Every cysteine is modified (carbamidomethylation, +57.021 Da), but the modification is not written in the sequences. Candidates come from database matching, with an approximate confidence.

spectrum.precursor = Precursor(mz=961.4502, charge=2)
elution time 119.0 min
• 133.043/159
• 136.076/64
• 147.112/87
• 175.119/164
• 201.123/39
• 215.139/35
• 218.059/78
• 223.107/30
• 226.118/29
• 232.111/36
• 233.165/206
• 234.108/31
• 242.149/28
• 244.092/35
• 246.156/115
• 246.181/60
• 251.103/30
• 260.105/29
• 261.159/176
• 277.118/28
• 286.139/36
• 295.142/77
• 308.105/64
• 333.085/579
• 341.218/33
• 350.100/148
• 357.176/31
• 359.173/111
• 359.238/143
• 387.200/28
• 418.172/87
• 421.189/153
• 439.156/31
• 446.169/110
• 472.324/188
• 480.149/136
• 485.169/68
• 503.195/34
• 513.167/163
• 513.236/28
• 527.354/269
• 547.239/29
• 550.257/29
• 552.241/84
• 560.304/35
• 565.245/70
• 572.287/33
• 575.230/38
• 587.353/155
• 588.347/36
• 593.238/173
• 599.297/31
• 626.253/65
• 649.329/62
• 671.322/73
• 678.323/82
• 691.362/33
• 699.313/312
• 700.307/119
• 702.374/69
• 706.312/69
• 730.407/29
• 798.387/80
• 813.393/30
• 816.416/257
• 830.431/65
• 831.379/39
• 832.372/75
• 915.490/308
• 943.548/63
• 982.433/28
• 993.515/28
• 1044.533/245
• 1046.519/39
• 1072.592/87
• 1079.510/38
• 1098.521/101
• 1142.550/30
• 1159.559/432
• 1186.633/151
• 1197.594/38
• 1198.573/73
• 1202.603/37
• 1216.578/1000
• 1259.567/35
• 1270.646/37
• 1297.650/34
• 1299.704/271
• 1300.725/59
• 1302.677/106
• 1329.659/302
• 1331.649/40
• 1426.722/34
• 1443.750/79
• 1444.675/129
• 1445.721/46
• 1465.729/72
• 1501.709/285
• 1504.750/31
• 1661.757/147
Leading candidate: IFCGDLGN(+0.98)EVNDDILAR (prob. 0.99)
Elemental formula: C81H128N22O30S
Theoretical neutral mass: 1920.8887 Da
Precursor error: -1.5 ppm
Explained intensity: 57%
From protein: RNA-binding protein 42 (RBM42, Q9BTD8)
Position in protein: 383-399
Measured neutral mass: 1920.886 Da
Residues whose order the peaks leave open: I1-F2
Fragment annotation:
175.12 y1
246.16 y2
359.24 y3
472.32 y4
587.35 y5
702.37 y6
816.42 y7
915.49 y8
1044.53 y9
1159.56 y10
1216.58 y11
1329.66 y12
1444.68 y13
1501.71 y14
1661.76 y15
831.38 y15 2+
261.16 b2
421.19 b3
593.24 b5
706.31 b6
1198.57 y11-H2O
575.23 b5-H2O
233.17 a2
565.25 a5
678.32 a6
218.06 internal CG
286.14 internal GDL
308.11 internal FC
333.09 internal CGD
446.17 internal CGDL
133.04 imm. C(cam)

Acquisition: Material from Homo sapiens was analysed. Recorded for this sample: strain: K562; treatment: none (nuclear proteome); extract: nuclear extract, FASP digest; method: label-free, SAX fractionation; fraction: SAX pH 3. Protease used: trypsin. The peptide ions were fragmented by HCD.